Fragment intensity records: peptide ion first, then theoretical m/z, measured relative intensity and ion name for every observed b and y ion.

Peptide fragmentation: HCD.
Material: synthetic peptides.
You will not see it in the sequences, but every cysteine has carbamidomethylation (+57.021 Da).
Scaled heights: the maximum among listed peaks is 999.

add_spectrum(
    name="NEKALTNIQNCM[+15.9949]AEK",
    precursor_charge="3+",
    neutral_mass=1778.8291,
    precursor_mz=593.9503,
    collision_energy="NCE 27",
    mz=[147.113, 244.093, 276.155, 327.633, 329.182, 347.193, 372.188, 384.654, 386.203, 442.745, 448.684, 494.228, 505.226, 506.775, 556.309, 563.796, 612.771, 643.812, 654.259, 657.357, 768.302, 768.879, 771.400, 817.369, 833.400, 884.484, 896.360, 1009.444, 1012.542, 1123.487],
    intensity=[120, 90, 50, 20, 40, 70, 20, 60, 190, 160, 150, 70, 140, 40, 140, 20, 20, 20, 240, 130, 999, 60, 759, 10, 80, 160, 699, 80, 20, 10],
    assignment=["y1", "b2", "y2", "y5^2+", "b6^2+", "y3", "b3", "y6^2+", "b7^2+", "b8^2+", "y7^2+", "y4", "y8^2+", "b9^2+", "b5", "b10^2+", "y10^2+", "b11^2+", "y5", "b6", "y6", "y13^2+", "b7", "b14^2+", "y14^2+", "b8", "y7", "y8", "b9", "y9"]
)

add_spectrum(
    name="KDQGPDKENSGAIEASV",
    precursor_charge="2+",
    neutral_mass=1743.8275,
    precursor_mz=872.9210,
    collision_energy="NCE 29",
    mz=[118.086, 205.118, 244.129, 276.155, 372.188, 405.198, 429.209, 506.738, 518.282, 526.262, 550.254, 578.765, 614.284, 641.289, 670.826, 733.373, 735.347, 751.360, 769.384, 770.866, 814.382, 898.427, 976.458, 1012.469, 1099.501, 1104.553, 1156.523, 1227.560, 1316.633, 1340.644, 1373.654, 1469.687],
    intensity=[40, 340, 210, 100, 170, 130, 90, 30, 70, 30, 40, 40, 659, 350, 679, 20, 969, 20, 120, 999, 539, 90, 10, 110, 100, 50, 50, 210, 30, 150, 30, 30],
    assignment=["y1", "y2", "b2", "y3", "b3", "y4", "b4", "b9^2+", "y5", "b5", "b10^2+", "b11^2+", "b12^2+", "b6", "b13^2+", "y8", "b14^2+", "y15^2+", "b7", "b15^2+", "b16^2+", "b8", "y10", "b9", "b10", "y11", "b11", "b12", "y13", "b13", "y14", "b14"]
)

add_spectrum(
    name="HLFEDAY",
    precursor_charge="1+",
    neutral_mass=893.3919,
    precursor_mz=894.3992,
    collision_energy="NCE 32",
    mz=[182.081, 251.150, 253.118, 368.145, 398.219, 527.261, 642.288, 644.256, 713.325],
    intensity=[40, 999, 20, 10, 180, 120, 230, 30, 130],
    assignment=["y1", "b2", "y2", "y3", "b3", "b4", "b5", "y5", "b6"]
)

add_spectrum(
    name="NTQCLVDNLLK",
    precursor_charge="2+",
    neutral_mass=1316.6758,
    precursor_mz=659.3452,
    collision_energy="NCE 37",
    mz=[147.113, 216.098, 260.197, 344.156, 373.281, 487.324, 487.771, 504.187, 602.351, 617.271, 701.419, 716.340, 814.503, 831.367, 974.534, 1102.593],
    intensity=[579, 539, 669, 230, 270, 629, 10, 100, 979, 40, 999, 50, 679, 10, 689, 140],
    assignment=["y1", "b2", "y2", "b3", "y3", "y4", "y8^2+", "b4", "y5", "b5", "y6", "b6", "y7", "b7", "y8", "y9"]
)

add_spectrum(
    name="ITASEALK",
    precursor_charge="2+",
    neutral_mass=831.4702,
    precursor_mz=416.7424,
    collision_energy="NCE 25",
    mz=[147.113, 215.139, 260.197, 331.234, 360.200, 460.277, 547.309, 573.288, 618.346, 719.393],
    intensity=[30, 300, 30, 40, 30, 40, 130, 20, 999, 869],
    assignment=["y1", "b2", "y2", "y3", "y7^2+", "y4", "y5", "b6", "y6", "y7"]
)

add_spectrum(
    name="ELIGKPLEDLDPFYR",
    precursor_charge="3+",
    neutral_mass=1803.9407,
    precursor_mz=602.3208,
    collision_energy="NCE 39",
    mz=[175.119, 243.134, 291.655, 338.182, 485.251, 582.303, 632.814, 638.387, 697.330, 810.414, 925.441, 1054.484, 1167.568, 1264.621],
    intensity=[100, 80, 110, 60, 120, 999, 20, 10, 60, 40, 50, 60, 30, 80],
    assignment=["y1", "b2", "y4^2+", "y2", "y3", "y4", "y10^2+", "b6", "y5", "y6", "y7", "y8", "y9", "y10"]
)

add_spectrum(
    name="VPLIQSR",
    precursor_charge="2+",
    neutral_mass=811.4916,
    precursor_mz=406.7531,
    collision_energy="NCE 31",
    mz=[175.119, 197.128, 262.151, 310.213, 357.219, 390.210, 503.294, 616.378, 713.430],
    intensity=[50, 100, 60, 30, 729, 290, 999, 969, 470],
    assignment=["y1", "b2", "y2", "b3", "y6^2+", "y3", "y4", "y5", "y6"]
)

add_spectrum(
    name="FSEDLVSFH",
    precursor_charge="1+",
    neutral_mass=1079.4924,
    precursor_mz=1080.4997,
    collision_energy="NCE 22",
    mz=[156.077, 303.145, 390.177, 489.246, 592.261, 602.330, 691.330, 717.357, 778.362, 925.430],
    intensity=[160, 190, 999, 200, 120, 240, 150, 100, 240, 420],
    assignment=["y1", "y2", "y3", "y4", "b5", "y5", "b6", "y6", "b7", "b8"]
)

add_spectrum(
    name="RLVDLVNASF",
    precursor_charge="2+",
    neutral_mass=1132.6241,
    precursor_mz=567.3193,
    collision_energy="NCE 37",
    mz=[166.086, 253.118, 270.192, 299.190, 324.155, 348.724, 369.261, 405.745, 441.264, 484.288, 597.372, 696.440, 810.483, 881.520, 968.552],
    intensity=[589, 410, 20, 20, 10, 30, 50, 20, 80, 659, 999, 679, 669, 200, 80],
    assignment=["y1", "y2", "b2", "b5^2+", "y3", "b6^2+", "b3", "b7^2+", "b8^2+", "b4", "b5", "b6", "b7", "b8", "b9"]
)

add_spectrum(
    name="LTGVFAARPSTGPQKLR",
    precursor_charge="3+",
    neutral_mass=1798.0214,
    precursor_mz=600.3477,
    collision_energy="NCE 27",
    mz=[175.119, 215.139, 272.160, 371.229, 551.306, 570.336, 605.854, 641.373, 714.907, 764.441, 792.952, 843.476, 983.563],
    intensity=[20, 210, 50, 60, 20, 30, 110, 220, 889, 80, 999, 340, 20],
    assignment=["y1", "b2", "b3", "b4", "b11^2+", "y10^2+", "y11^2+", "y12^2+", "y13^2+", "y14^2+", "y15^2+", "y16^2+", "y9"]
)

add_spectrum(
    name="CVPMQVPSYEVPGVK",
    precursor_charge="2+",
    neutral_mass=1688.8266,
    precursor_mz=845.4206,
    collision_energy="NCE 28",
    mz=[147.113, 260.106, 357.159, 400.255, 488.200, 488.261, 499.324, 616.258, 715.327, 715.871, 765.405, 878.462, 975.515, 1074.583, 1202.642, 1333.682, 1430.735],
    intensity=[30, 200, 430, 290, 10, 30, 40, 50, 110, 659, 10, 20, 999, 170, 90, 30, 270],
    assignment=["y1", "b2", "b3", "y4", "b4", "y9^2+", "y5", "b5", "b6", "y13^2+", "y14^2+", "y8", "y9", "y10", "y11", "y12", "y13"]
)

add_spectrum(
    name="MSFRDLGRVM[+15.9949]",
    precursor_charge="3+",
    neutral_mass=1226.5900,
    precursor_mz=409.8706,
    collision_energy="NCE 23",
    mz=[219.080, 404.195, 478.244, 505.266, 548.782],
    intensity=[20, 30, 40, 200, 999],
    assignment=["b2", "b7^2+", "y4", "y8^2+", "y9^2+"]
)

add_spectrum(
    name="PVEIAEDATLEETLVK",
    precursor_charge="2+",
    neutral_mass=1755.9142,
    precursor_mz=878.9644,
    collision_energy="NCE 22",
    mz=[147.113, 197.128, 246.181, 326.171, 359.265, 439.255, 460.313, 510.292, 589.356, 639.335, 718.398, 754.362, 780.904, 825.399, 831.482, 926.447, 932.530, 1003.567, 1039.531, 1118.594, 1168.573, 1247.637, 1297.616, 1318.674, 1398.663, 1431.758, 1560.800, 1610.816],
    intensity=[220, 460, 170, 969, 130, 909, 200, 629, 260, 460, 430, 370, 230, 360, 350, 190, 539, 450, 120, 599, 110, 729, 100, 999, 30, 310, 290, 90],
    assignment=["y1", "b2", "y2", "b3", "y3", "b4", "y4", "b5", "y5", "b6", "y6", "b7", "y14^2+", "b8", "y7", "b9", "y8", "y9", "b10", "y10", "b11", "y11", "b12", "y12", "b13", "y13", "y14", "b15"]
)

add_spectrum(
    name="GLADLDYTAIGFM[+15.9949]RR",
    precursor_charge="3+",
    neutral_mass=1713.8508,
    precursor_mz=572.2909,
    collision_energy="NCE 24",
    mz=[171.113, 242.150, 357.177, 470.261, 484.261, 565.792, 623.306, 679.848, 737.361, 772.880],
    intensity=[300, 80, 50, 30, 10, 80, 200, 190, 380, 999],
    assignment=["b2", "b3", "b4", "b5", "y8^2+", "y9^2+", "y10^2+", "y11^2+", "y12^2+", "y13^2+"]
)